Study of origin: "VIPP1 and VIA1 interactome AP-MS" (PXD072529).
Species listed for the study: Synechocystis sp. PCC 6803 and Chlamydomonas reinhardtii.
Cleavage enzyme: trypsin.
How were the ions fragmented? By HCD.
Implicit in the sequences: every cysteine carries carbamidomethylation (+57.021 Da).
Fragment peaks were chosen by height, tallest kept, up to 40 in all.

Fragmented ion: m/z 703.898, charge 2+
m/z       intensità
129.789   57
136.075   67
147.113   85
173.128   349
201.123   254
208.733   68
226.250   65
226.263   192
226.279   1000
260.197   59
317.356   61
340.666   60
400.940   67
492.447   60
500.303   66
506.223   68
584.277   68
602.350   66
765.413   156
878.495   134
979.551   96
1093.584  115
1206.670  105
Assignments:
173.128 → a2
201.123 → b2
765.413 → y6
878.495 → y7
1093.584 → y9
1206.670 → y10
979.551 → y8
147.113 → y1
506.223 → internal-YNLD
136.075 → imm. Y
602.350 → y5
260.197 → y2
Call: SLLNTLYNLDIK (near certain)
Elemental formula: C64H107N15O20; Matched intensity: 47%; Backbone bonds with an ion: 8 of 11; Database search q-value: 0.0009